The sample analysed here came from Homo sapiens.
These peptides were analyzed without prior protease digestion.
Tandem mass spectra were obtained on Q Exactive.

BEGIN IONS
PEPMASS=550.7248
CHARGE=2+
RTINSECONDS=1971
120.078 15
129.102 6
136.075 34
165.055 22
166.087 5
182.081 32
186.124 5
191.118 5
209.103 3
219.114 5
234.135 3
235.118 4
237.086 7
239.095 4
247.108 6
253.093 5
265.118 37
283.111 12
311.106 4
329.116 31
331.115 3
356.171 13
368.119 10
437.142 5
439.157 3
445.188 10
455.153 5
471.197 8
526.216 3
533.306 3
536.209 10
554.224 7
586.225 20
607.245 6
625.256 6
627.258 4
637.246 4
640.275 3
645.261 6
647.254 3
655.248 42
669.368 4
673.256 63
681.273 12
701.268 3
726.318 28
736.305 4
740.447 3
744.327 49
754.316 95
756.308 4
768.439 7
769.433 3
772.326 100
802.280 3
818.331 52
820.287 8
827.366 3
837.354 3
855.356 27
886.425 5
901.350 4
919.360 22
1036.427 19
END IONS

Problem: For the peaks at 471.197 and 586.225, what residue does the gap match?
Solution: Peak-to-peak difference 115.028; matches aspartate (D), residue mass 115.027.

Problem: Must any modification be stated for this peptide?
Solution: Yes, it has oxidation on M8.

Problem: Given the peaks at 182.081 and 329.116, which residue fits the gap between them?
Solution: Peak-to-peak difference 147.035; matches methionine (M) with oxidation, residue mass 147.035.

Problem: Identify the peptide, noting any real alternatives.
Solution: FAHDDSVM(+15.99)Y (0.99)

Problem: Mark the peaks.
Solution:
- 182.081: y1
- 329.116: y2
- 219.114: b2
- 356.171: b3
- 471.197: b4
- 586.225: b5
- 673.256: b6
- 772.326: b7
- 919.360: b8
- 265.118: y2-CH4SO
- 311.106: y2-H2O
- 681.273: y6-CH4SO
- 818.331: y7-CH4SO
- 655.248: b6-H2O
- 754.316: b7-H2O
- 901.350: b8-H2O
- 191.118: a2
- 645.261: a6
- 744.327: a7
- 209.103: AH internal
- 253.093: HD internal
- 368.119: HDD internal
- 439.157: AHDD internal
- 455.153: HDDS internal
- 136.075: immonium Y

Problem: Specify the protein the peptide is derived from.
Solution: WD repeat-containing protein 3 (WDR3, Q9UNX4), residues 630 to 638.

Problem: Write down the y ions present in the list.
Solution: y1 and y2.

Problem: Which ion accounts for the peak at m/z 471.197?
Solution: You are looking at b4 at m/z 471.197, which corresponds to the first 4 residues (FAHD), charge 1+.